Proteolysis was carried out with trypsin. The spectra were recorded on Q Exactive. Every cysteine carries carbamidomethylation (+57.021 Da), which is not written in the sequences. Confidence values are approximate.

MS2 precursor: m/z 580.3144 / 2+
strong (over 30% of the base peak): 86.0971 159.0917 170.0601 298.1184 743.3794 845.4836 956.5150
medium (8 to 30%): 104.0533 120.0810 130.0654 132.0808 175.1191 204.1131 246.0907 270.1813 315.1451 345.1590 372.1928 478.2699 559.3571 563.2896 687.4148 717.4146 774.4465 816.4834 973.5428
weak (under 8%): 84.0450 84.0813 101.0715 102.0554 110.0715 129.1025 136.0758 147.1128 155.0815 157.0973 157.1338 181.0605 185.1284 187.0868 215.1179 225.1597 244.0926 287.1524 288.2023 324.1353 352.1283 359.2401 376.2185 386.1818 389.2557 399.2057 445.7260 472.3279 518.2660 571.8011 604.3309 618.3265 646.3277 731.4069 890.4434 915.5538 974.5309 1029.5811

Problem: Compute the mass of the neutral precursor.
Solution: 1158.614 Da, where the mass equals 2 times (m/z − 1.00728).

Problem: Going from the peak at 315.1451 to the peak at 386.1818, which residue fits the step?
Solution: Spacing 71.0367 -> alanine (A), residue mass 71.0371.

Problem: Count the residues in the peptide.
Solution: A total of 10 residues.

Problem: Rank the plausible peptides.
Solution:
- WQASQSLALR	0.99

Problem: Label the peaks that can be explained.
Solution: 84.05 -> imm. Q-NH3 | 86.10 -> imm. L/I | 101.07 -> imm. Q | 157.13 -> int(LA-CO) | 159.09 -> imm. W | 175.12 -> y(1) | 185.13 -> int(LA) | 287.15 -> a(2) | 288.20 -> y(2) | 298.12 -> b(2)-NH3 | 315.15 -> b(2) | 359.24 -> y(3) | 386.18 -> b(3) | 472.33 -> y(4) | 478.27 -> y(9)-H2O 2+ | 559.36 -> y(5) | 571.80 -> parent-NH3 2+ | 687.41 -> y(6) | 774.45 -> y(7) | 845.48 -> y(8) | 956.52 -> y(9)-NH3 | 973.54 -> y(9)

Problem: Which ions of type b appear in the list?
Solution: b2 and b3.

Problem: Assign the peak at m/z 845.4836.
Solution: What appears at m/z 845.4836 is y(8), namely the last 8 residues (ASQSLALR), charge 1+.

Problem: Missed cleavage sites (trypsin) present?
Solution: None were missed.

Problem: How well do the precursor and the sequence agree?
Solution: Theoretical m/z = 580.3146, thus error = -0.3 ppm.